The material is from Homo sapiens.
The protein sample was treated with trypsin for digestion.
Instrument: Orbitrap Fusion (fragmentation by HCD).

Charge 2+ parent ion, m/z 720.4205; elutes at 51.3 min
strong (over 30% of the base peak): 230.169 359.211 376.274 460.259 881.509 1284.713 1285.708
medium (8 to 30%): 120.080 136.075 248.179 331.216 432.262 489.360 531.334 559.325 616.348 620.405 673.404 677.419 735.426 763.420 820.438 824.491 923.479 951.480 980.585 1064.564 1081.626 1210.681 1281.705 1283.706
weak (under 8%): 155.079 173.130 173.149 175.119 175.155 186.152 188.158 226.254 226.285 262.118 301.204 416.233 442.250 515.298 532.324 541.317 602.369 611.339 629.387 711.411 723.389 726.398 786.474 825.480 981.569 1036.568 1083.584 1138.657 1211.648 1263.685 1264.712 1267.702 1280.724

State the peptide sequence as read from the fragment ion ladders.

The precursor appears at m/z 720.4205 with charge 2+; its neutral mass is 1438.826 Da.

y series, read from the C-terminus, beginning at water plus a proton (19.018):
y1 376.274: +357.256 = K(+229.16)
y2 489.360: +113.086 = L/I
y3 620.405: +131.045 = M
y4 677.419: +57.014 = G
y5 824.491: +147.072 = F
y6 881.509: +57.018 = G
y7 980.585: +99.076 = V
y8 1081.626: +101.041 = T
Mass difference, last y ion to MH+: 358.21 = E with the terminal +229.16

b series, reading in from the N-terminus, initial value a proton (1.007):
b1 359.211: +358.204 = E with the terminal +229.16
b2 460.259: +101.048 = T
b3 559.325: +99.066 = V
b4 616.348: +57.023 = G
b5 763.420: +147.072 = F
b6 820.438: +57.018 = G
b7 951.480: +131.042 = M
b8 1064.564: +113.084 = L/I
Subtract the last b ion from the whole peptide (MH+, less water): 357.26 = K(+229.16)

Peptide: [TMT6plex]-ETVGFGMLK[TMT6plex] | calculated mass: 1438.826 Da. Note that the steps do not separate L from I.

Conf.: confident, 99%
Ion assignments: {"whole tag": 230.169, "b2+": 460.259, "y1+": 376.274, "b1+": 359.211, "y6+": 881.509, "b4+": 616.348, "y4+": 677.419, "b7+": 951.480, "a1+": 331.216, "b6+": 820.438, "y8+": 1081.626, "y2+": 489.360, "b5+": 763.420, "b3+": 559.325, "Imm-F": 120.080, "b8+": 1064.564, "a3+": 531.334, "a5+": 735.426, "y7+": 980.585, "y5+": 824.491, "y3+": 620.405, "a7+": 923.479, "a2+": 432.262, "prec-H2O++": 711.411, "b2-H2O+": 442.250, "y8++": 541.317, "a8+": 1036.568, "internal GFG": 262.118}